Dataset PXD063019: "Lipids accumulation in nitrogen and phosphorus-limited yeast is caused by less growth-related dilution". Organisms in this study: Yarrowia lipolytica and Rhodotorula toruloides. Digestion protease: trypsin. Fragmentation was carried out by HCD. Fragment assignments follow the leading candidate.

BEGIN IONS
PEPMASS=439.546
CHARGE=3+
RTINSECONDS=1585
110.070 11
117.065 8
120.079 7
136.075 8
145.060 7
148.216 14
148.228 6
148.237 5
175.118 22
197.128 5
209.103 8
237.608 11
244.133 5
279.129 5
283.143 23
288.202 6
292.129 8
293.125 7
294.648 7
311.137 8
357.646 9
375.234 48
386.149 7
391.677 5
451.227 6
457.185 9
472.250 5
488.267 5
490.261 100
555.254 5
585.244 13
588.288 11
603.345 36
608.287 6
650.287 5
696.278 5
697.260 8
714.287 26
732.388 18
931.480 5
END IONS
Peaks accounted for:
175.118,y1 +R
288.202,y2 +I
375.234,y3 +S
490.261,y4 +D
603.345,y5 +L
732.388,y6 +E
931.480,y8 +AQ
608.287,y10++ +M(ox)H
386.149,b3 +TM(ox)H
457.185,b4 +A
585.244,b5 +Q
293.125,b5++
714.287,b6 +E
357.646,b6++
472.250,y4-H2O
650.287,b6-CH4SO
696.278,b6-H2O
697.260,b6-NH3
209.103,internal-HA
110.070,H immonium
Assignment: TM(ox)HAQELDSIR [very high]
Elemental formula: C53H89N17O20S; Calculated mass: 1315.6190 Da; Neutral mass: 1315.616 Da; Residues the ladder does not order: M2-H3